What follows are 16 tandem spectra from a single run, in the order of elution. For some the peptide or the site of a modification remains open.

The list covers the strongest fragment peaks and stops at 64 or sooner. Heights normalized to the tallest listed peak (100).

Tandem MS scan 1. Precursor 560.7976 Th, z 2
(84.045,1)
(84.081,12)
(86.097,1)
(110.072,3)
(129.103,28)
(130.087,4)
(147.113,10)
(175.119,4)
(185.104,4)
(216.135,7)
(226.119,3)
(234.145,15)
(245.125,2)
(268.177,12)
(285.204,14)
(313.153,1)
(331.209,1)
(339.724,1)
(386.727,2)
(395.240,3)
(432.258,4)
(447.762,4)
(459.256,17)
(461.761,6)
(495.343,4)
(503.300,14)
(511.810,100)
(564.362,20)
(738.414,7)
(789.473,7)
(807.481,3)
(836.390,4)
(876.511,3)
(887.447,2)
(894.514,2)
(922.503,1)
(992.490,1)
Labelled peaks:
- precursor-H3PO4++, 511.810
- y1-H2O, 129.103
- b5-H3PO4, 564.362
- y4, 459.256
- y2, 234.145
- b2, 285.204
- immonium K-NH3, 84.081
- b2-NH3, 268.177
- y1, 147.113
- y7-H3PO4, 738.414
- y2-H2O, 216.135
- b7-H3PO4, 789.473
- y1-NH3, 130.087
- y8-H3PO4++, 447.762
- y7, 836.390
- b4, 495.343
- internal PQ, 226.119
- b7-H3PO4++, 395.240
- b8-H3PO4, 876.511
- y8-H3PO4, 894.514
- b7, 887.447
- internal PQS, 313.153
- immonium L/I, 86.097
- immonium Q-NH3, 84.045
- b6-H3PO4++, 331.209
- y8, 992.490
Peptide: KRPLS[Phospho]PQSK - 0.99
Precursor error: +0.4 ppm
Order taken from the database: P3-L4, P6-Q7

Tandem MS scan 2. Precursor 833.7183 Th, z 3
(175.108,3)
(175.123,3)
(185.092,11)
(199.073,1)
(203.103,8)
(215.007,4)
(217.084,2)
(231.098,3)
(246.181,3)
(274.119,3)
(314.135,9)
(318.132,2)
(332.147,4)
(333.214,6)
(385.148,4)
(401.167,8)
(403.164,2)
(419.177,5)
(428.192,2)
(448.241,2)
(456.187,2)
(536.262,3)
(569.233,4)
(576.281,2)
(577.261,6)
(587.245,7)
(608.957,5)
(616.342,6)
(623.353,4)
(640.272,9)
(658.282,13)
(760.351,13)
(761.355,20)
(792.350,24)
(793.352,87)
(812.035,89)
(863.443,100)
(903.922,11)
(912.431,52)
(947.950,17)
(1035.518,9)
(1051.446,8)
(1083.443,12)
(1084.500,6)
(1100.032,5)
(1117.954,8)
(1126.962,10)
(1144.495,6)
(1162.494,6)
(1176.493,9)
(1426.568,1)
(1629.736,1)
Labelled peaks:
- y15-H3PO4++, 863.443
- y15++, 912.431
- y16++, 947.950
- b6-H2O, 658.282
- b2-H2O, 185.092
- y15-NH3++, 903.922
- b3-H2O, 314.135
- y18-H3PO4++, 1035.518
- b2, 203.103
- b4-H2O, 401.167
- b5-H2O, 587.245
- y18++, 1084.500
- y5, 616.342
- b4, 419.177
- y19-H3PO4++, 1100.032
- internal ESW-H2O, 385.148
- b3, 332.147
- internal SW, 274.119
- a2, 175.108
- internal TE, 231.098
- internal TES, 318.132
- internal ESW, 403.164
- internal ES, 217.084
- internal ES-H2O, 199.073
- y13, 1629.736
Peptide: TTESWAPPPENVNHRS[Phospho]PSREK - 0.80

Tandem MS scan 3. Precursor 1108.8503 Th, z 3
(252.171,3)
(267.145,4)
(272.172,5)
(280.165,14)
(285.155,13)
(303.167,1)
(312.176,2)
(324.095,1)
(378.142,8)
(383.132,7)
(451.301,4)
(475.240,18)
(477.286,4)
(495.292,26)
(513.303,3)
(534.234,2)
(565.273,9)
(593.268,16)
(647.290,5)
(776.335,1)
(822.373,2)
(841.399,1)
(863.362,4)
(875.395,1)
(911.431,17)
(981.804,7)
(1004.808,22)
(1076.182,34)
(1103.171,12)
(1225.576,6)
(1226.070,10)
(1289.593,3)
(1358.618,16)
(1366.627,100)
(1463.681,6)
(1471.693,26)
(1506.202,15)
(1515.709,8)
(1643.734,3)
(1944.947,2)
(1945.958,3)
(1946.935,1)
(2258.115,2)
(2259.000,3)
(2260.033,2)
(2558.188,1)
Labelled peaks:
- y25++, 1366.627
- precursor-H3PO4+++, 1076.182
- b5-H3PO4, 495.292
- y27++, 1471.693
- y3, 475.240
- b5, 593.268
- y28-H3PO4++, 1506.202
- b3-H3PO4, 285.155
- precursor-NH3+++, 1103.171
- y22++ iso1, 1226.070
- a5, 565.273
- internal S[Phospho]PI, 378.142
- b3, 383.132
- y22++, 1225.576
- y5, 647.290
- y7, 863.362
- y15, 1643.734
- y23++, 1289.593
- y15++, 822.373
- y2, 312.176
- b8, 875.395
- b15++, 841.399
- y6, 776.335
Peptide: SKS[Phospho]PIPGQSYLGTERPSSVSSVHSEGDYHR - 0.85
Precursor error: +2.5 ppm
Order taken from the database: S1-S3, P4-I5, P6-G7, S9-R15, P16-H23, G26-D27, H29-R30

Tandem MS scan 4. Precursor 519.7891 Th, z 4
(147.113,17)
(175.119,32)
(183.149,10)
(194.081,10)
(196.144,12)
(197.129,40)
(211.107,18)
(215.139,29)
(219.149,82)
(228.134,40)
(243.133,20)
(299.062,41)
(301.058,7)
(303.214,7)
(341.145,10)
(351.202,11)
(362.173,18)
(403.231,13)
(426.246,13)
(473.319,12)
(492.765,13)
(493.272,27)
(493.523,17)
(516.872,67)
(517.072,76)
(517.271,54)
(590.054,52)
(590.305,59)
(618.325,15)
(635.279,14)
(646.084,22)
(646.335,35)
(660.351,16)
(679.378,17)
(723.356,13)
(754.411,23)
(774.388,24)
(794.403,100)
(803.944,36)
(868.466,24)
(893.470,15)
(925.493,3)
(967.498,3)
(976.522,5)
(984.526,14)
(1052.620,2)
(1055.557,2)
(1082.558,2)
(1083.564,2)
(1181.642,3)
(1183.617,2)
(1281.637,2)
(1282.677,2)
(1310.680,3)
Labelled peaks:
- b2, 228.134
- y15++, 803.944
- y7, 774.388
- y16++, 868.466
- y14++, 754.411
- b2-NH3, 211.107
- y1, 147.113
- y6, 660.351
- y9, 984.526
- y4, 426.246
- y9++, 492.765
- y9-NH3, 967.498
- y10, 1055.557
- y11, 1183.617
Peptide: VQLEVGR[Methyl]PQAPLNSFHAAK - 0.85
Precursor error: -0.2 ppm
Order taken from the database: V1-Q2, G6-P8, P11-L12, S14-F15, H16-A18

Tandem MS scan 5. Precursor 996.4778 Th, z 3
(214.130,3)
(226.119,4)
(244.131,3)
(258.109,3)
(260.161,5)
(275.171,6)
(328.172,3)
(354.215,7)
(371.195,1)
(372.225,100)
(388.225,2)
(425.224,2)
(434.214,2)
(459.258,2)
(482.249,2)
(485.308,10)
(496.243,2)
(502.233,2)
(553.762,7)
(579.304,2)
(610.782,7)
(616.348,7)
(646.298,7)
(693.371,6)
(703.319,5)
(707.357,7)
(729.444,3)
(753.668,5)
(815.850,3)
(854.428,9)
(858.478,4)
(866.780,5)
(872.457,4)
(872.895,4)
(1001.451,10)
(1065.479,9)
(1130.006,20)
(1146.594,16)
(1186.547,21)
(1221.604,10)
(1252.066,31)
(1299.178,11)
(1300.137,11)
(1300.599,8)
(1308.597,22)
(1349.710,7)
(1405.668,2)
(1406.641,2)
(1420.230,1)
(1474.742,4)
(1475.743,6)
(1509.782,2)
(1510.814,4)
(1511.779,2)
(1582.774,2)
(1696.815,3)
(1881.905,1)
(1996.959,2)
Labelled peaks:
- y4, 372.225
- b25++, 1252.066
- b26++, 1308.597
- b24++, 1186.547
- b23++, 1130.006
- b21++, 1001.451
- y5, 485.308
- b9, 854.428
- b22++, 1065.479
- y6, 616.348
- b13++, 646.298
- b8, 707.357
- y4-H2O, 354.215
- b12++, 610.782
- b11++, 553.762
- y3, 275.171
- b14++, 703.319
- internal PAG, 226.119
- y8, 858.478
- b18++, 872.895
- b17++, 815.850
- y7, 729.444
- b4, 328.172
- internal QE, 258.109
- y17, 1696.815
- b2, 214.130
- y16, 1582.774
- b10++, 496.243
- internal QEIM, 502.233
- b7, 579.304
- y20, 1996.959
- b5, 425.224
- internal QEI, 371.195
- y19, 1881.905
Peptide: GRGGPPGQFHDNANGGQ[Ammonia-loss]NGTVQEIMIPAGK - 0.50; or GRGGPPGQFHDNANGGQN[Ammonia-loss]GTVQEIMIPAGK - 0.20
Positional isomers that this scan does not fully resolve.

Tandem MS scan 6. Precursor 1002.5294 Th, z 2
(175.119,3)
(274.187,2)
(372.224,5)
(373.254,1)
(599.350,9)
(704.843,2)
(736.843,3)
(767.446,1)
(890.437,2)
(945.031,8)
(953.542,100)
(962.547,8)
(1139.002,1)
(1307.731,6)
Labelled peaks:
- precursor-H3PO4++, 953.542
- y5, 599.350
- b11-H3PO4, 1307.731
- y1, 175.119
- y2, 274.187
- y3, 373.254
- y7-H3PO4, 767.446
Peptide: REEIIIQKEVS[Phospho]PEVVR - 0.85
Precursor error: -0.5 ppm
Order taken from the database: R1-S11, P12-E13

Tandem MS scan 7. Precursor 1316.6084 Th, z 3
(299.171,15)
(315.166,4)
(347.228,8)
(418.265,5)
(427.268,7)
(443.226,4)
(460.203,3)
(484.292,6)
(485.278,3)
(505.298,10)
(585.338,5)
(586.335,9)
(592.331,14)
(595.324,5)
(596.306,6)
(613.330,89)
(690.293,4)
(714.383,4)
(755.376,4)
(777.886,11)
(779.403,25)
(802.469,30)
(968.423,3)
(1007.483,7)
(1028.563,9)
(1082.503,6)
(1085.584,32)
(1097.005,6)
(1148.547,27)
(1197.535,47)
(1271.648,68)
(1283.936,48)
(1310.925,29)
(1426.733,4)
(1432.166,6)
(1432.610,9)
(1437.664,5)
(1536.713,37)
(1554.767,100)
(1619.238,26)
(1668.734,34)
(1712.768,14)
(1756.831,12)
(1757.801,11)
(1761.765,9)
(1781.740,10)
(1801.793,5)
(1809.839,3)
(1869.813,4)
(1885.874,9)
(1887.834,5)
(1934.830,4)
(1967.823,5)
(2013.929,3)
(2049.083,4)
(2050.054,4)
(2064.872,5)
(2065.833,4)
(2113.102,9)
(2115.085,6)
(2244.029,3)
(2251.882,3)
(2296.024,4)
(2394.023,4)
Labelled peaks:
- y16, 1554.767
- b6, 613.330
- y13, 1271.648
- precursor-H3PO4+++, 1283.936
- b21++, 1197.535
- y11, 1085.584
- y8, 802.469
- precursor-NH3+++, 1310.925
- b21-H3PO4++, 1148.547
- y31-H3PO4++, 1619.238
- b8-H3PO4, 779.403
- b3, 299.171
- y6, 592.331
- y18, 1756.831
- y16++, 777.886
- y5, 505.298
- y10, 1028.563
- y19, 1885.874
- y3, 347.228
- b4, 427.268
- y20++, 1007.483
- b5, 484.292
- b6-NH3, 596.306
- y4, 418.265
- a6, 585.338
- b6-H2O, 595.324
- b21, 2394.023
- internal QKGE, 443.226
- b17, 1934.830
- internal KGE, 315.166
- internal KESD, 460.203
- y22, 2244.029
Peptide: VAQKGEPS[Phospho]PTWESNITEKESDPADGEGPEPLSSALSK - 0.85; or VAQKGEPSPTWES[Phospho]NITEKESDPADGEGPEPLSSALSK - 0.05
Positional isomers that this scan does not fully resolve.
Precursor error: +0.9 ppm
Order taken from the database: V1-Q3, P7-I15, T16-E17, S20-D21, P22-D24, G25-E26, P28-E29, P30-L31, L35-K37

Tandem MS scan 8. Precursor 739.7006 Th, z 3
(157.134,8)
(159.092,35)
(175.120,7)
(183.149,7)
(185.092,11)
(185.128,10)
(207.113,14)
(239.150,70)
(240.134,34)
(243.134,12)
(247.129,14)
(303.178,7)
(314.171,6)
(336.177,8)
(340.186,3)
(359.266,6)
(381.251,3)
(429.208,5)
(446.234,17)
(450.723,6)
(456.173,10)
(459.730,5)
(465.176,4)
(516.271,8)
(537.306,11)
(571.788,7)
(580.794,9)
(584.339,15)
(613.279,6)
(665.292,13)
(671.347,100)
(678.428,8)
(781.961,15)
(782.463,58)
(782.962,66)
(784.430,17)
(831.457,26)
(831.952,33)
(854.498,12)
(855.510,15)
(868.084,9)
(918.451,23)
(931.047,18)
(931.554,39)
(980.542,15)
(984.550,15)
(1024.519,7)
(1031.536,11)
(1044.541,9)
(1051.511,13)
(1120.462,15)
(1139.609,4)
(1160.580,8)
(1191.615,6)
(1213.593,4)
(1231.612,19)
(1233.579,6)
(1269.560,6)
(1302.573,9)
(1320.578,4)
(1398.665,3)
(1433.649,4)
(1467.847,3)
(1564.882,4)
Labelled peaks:
- y6, 671.347
- y4, 446.234
- y7, 784.430
- b9, 1120.462
- y9, 984.550
- b5, 665.292
- internal PDQD, 456.173
- b11-H2O, 1302.573
- y6++, 336.177
- y1, 175.120
- y4-NH3, 429.208
- b12, 1433.649
- b11, 1320.578
Peptide: KMEEFPDQDISLLPQPSSR - 0.40

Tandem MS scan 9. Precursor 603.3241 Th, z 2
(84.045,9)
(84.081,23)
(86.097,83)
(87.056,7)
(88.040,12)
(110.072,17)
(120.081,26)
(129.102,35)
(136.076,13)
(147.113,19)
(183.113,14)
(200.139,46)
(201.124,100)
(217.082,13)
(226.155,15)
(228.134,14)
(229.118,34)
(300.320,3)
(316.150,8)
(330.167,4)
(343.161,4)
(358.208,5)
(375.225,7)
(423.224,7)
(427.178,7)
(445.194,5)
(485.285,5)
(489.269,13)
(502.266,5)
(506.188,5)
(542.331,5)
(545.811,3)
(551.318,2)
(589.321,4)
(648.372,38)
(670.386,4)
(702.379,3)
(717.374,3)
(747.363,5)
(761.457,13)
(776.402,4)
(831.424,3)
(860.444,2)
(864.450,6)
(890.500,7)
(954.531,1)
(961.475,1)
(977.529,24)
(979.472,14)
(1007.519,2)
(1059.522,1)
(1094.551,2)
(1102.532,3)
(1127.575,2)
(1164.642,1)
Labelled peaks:
- a2, 201.124
- immonium L/I, 86.097
- y5, 648.372
- y1-H2O, 129.102
- b2, 229.118
- immonium F, 120.081
- y8, 977.529
- immonium K-NH3, 84.081
- y1, 147.113
- internal PK, 226.155
- internal SE, 217.082
- y8++, 489.269
- y6, 761.457
- a1, 88.040
- immonium E-H2O, 84.045
- b3, 316.150
- b4-H2O, 427.178
- y7, 890.500
- y3, 423.224
- internal PKFE, 502.266
- b4, 445.194
- internal LSE, 330.167
- y9++, 545.811
- y4, 551.318
Peptide: DLSELPKFEK - 0.99
Precursor error: -0.3 ppm
Specificity: one end was not made by the enzyme
Order taken from the database: F8-E9

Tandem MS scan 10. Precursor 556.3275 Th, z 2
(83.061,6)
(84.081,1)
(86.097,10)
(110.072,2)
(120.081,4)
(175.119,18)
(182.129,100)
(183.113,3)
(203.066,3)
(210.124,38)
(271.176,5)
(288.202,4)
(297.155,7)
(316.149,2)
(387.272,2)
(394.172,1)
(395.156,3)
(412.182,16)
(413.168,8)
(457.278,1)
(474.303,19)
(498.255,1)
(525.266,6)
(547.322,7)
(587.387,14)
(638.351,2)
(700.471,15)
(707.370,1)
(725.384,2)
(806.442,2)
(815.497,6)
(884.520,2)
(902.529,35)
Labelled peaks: -
Peptide: no reliable match

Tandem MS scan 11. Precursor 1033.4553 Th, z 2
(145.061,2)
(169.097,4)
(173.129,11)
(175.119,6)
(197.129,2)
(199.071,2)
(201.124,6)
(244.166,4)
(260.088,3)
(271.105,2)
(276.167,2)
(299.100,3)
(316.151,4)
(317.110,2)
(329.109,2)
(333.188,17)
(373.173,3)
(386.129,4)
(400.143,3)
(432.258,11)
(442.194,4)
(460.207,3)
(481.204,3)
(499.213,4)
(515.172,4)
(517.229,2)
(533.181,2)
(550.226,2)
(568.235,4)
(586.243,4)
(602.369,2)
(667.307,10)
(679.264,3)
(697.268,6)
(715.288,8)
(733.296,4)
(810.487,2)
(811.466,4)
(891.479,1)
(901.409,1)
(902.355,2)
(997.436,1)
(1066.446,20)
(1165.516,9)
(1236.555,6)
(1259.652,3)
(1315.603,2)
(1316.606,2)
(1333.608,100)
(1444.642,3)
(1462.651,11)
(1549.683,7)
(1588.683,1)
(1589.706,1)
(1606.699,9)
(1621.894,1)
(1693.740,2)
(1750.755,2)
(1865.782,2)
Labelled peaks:
- y13, 1333.608
- y10, 1066.446
- y3, 333.188
- y14, 1462.651
- y4, 432.258
- a2, 173.129
- y13++, 667.307
- y16, 1606.699
- y11, 1165.516
- b8-H2O, 715.288
- y15, 1549.683
- b2, 201.124
- y1, 175.119
- y12, 1236.555
- internal PA, 169.097
- b7-H2O, 586.243
- b3, 316.151
- b5-H2O, 442.194
- b6-H2O, 499.213
- b8, 733.296
- internal DGS, 260.088
- y14-H2O, 1444.642
- b4, 373.173
- b5, 460.207
- y6, 602.369
- y13-H2O iso1, 1316.606
- internal DGSG, 317.110
- y2, 276.167
- internal GS, 145.061
- b6, 517.229
- y18, 1750.755
- y17, 1693.740
- y13-H2O, 1315.603
- y19, 1865.782
- y16-H2O, 1588.683
Peptide: SLDGSGSEPAVCE[Dehydrated]M[Oxidation]CGIVGTR - 0.85
Precursor error: +2.2 ppm
Order taken from the database: S1-L2, C12-C15, G16-I17

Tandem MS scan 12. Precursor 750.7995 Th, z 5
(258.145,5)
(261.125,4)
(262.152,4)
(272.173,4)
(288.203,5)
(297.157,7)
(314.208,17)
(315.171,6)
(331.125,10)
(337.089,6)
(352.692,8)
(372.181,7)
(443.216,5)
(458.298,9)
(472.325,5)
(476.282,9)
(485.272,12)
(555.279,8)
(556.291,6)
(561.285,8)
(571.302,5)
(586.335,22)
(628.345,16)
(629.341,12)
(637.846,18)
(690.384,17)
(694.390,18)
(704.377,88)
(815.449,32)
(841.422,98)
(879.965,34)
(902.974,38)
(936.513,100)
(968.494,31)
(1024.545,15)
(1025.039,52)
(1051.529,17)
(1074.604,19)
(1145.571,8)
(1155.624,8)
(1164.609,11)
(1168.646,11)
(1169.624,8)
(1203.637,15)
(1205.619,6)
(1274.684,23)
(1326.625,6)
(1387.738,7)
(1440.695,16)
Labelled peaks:
- y16++, 936.513
- b15++, 841.422
- y6, 704.377
- y15++, 879.965
- y14++, 815.449
- y11, 1274.684
- y9, 1074.604
- y11++, 637.846
- y12++, 694.390
- b19-H2O++, 1051.529
- y10, 1203.637
- y11-NH3++, 629.341
- y4, 476.282
- y21-H2O++, 1169.624
- b15+++, 561.285
- y6++, 352.692
- internal KE, 258.145
- internal ELAE, 443.216
- y2, 262.152
Peptide: IQPKEDDQKPLTSSNPVLELELAEEKLPMTLSR at M+1 - 0.90
Order taken from the database: I1-N15, P16-V17, L20-E21, E25-L27, P28-M29, T30-L31, S32-R33

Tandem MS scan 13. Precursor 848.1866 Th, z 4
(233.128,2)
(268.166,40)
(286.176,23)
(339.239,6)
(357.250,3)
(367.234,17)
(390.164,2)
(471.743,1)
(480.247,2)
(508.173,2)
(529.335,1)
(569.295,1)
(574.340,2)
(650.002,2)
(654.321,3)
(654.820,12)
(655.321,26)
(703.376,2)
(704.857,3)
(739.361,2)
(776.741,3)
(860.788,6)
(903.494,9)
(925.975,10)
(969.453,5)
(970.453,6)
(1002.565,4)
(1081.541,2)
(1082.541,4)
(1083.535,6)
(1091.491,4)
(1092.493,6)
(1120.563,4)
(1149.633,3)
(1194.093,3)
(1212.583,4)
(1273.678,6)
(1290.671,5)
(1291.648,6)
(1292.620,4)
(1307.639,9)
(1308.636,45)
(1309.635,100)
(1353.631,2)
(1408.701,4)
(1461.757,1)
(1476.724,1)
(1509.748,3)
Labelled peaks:
- b16++, 925.975
- y7, 903.494
- b11-NH3, 1408.701
- b19++, 1120.563
- y8, 1002.565
- b11-NH3++, 704.857
- y9, 1149.633
- b20++, 1194.093
- b27+++, 1081.541
- y5, 703.376
- y4, 574.340
- b17+++, 650.002
Peptide: HEEVKELYQRLPAGAEPYEFVSLEWLQK at M+1 - 0.90
Order taken from the database: H1-E16, Y18-E19, S22-L23, W25-Q27

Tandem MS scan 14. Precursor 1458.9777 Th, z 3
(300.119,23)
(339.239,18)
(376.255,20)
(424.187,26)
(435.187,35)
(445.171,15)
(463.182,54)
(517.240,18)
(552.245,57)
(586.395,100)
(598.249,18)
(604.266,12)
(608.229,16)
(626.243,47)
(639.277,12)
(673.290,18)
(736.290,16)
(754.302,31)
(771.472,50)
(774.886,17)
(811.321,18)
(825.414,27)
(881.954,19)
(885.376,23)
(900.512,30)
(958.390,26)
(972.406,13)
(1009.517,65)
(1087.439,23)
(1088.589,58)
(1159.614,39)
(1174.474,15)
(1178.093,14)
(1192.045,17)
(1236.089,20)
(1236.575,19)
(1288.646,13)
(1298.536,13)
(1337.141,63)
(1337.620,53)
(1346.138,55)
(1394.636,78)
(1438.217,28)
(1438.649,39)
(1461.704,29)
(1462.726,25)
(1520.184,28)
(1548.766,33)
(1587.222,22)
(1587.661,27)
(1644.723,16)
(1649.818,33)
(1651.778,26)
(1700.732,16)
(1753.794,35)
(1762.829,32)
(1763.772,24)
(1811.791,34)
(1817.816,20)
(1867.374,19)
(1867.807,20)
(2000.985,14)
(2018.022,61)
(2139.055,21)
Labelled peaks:
- y5, 586.395
- y27++, 1394.636
- y20++, 1009.517
- y20, 2018.022
- y10, 1088.589
- internal PYYQ, 552.245
- y26++, 1346.138
- b4, 463.182
- y26-NH3++, 1337.620
- y7, 771.472
- b5, 626.243
- y11, 1159.614
- a4, 435.187
- y16, 1649.818
- y15, 1548.766
- b6, 754.302
- y8, 900.512
- y16++, 825.414
- b8, 958.390
- internal PYY, 424.187
- b9, 1087.439
- b3, 300.119
- y3, 376.255
- y24++, 1236.089
- y17++, 881.954
- internal PGYAQ, 517.240
- internal PLK, 339.239
- a5, 598.249
- b7, 811.321
- y15++, 774.886
- y23-NH3++, 1192.045
- y31++, 1644.723
- b6-H2O, 736.290
- b5-H2O, 608.229
- y32-NH3++, 1700.732
- b4-H2O, 445.171
- b10, 1174.474
- y20-NH3, 2000.985
Peptide: DSPYYQGFESYYSPGYAQSS[Phospho]PGTLTSSSQAGMEGQPLKTK - 0.60; or DSPYYQGFESYYSPGY[Phospho]AQSSPGTLTSSSQAGMEGQPLKTK - 0.20; or DSPYYQGFESYYSPGYAQS[Phospho]SPGTLTSSSQAGMEGQPLKTK - 0.10
Positional isomers that this scan does not fully resolve.

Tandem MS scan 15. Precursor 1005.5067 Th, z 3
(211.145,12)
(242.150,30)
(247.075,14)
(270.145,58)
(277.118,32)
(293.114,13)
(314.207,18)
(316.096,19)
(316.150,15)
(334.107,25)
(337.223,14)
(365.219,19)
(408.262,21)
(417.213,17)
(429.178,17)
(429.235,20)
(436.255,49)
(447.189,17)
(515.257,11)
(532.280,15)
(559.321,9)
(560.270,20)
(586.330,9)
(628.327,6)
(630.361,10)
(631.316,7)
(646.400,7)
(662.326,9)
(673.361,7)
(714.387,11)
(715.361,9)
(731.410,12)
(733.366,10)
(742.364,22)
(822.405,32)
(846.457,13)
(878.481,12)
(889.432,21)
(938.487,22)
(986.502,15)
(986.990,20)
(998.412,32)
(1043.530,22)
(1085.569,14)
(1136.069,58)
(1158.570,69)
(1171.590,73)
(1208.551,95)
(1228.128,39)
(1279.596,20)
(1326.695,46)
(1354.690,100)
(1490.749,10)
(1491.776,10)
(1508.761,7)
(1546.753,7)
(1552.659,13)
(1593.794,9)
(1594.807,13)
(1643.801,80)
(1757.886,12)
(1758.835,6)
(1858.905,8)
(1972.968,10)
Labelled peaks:
- y21++, 1171.590
- y20++, 1136.069
- y22++, 1228.128
- internal IAG, 242.150
- b3, 334.107
- y18++, 1043.530
- b5, 560.270
- y17++, 986.990
- internal DSLL, 429.235
- b3-H2O, 316.096
- internal SLL, 314.207
- b4-H2O, 429.178
- b4, 447.189
- a5, 532.280
- b2, 247.075
- y14, 1594.807
- y8, 878.481
- y7, 731.410
- y15, 1757.886
- y7-NH3, 714.387
- y6, 630.361
- y17, 1972.968
- y13, 1491.776
- y5, 559.321
- y16, 1858.905
- b6, 673.361
Peptide: MDSLLIAGQINTYCQN[Deamidated]IKEFTAQNLGK - 0.75; or MDSLLIAGQINTYCQ[Deamidated]NIKEFTAQNLGK - 0.25
Positional isomers that this scan does not fully resolve.

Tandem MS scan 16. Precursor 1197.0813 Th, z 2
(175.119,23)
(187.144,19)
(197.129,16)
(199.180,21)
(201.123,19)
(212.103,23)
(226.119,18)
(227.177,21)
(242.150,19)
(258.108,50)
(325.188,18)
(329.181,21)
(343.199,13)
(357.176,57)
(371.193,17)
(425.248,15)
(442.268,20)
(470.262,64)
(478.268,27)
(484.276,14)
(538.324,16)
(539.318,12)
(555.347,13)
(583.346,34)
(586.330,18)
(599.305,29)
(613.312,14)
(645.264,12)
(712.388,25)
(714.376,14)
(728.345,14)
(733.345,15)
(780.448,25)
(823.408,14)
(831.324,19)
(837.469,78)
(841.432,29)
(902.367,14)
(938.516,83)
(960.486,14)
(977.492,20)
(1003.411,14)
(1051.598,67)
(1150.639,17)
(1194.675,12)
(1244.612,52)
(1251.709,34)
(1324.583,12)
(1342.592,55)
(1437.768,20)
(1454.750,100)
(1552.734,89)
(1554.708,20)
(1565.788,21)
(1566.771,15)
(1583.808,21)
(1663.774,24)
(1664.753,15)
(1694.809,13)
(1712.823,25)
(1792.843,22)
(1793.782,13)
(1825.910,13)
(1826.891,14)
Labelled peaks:
- y14-H3PO4, 1454.750
- y14, 1552.734
- b5, 470.262
- b4, 357.176
- y12, 1342.592
- y12-H3PO4, 1244.612
- b3, 258.108
- b6, 583.346
- b8, 841.432
- y4, 478.268
- y16-H3PO4, 1712.823
- b7, 712.388
- y15-H2O, 1663.774
- internal LL-CO, 199.180
- y15-H3PO4, 1583.808
- a4, 329.181
- internal LL, 227.177
- a5, 442.268
- y7, 831.324
- y15-NH3, 1664.753
- y7-H3PO4, 733.345
- y8, 902.367
- y13++, 728.345
- y9, 1003.411
- a6, 555.347
- y16-NH3, 1793.782
- y17-H3PO4, 1825.910
- y5, 645.264
- y12-H2O, 1324.583
Peptide: GAEVLLEEPLPLETAGES[Phospho]PSFK - 0.98
Precursor error: +1.2 ppm
Order taken from the database: G1-E3, P11-E13, G16-E17, P19-K22

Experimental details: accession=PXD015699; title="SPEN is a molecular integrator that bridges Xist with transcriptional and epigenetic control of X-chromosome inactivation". Species: Mus musculus. Experimental condition: material: nuclear extract; extract: GFP-trap immunoprecipitate. Protease: trypsin. Fragmentation: HCD; instrument: Q Exactive HF-X.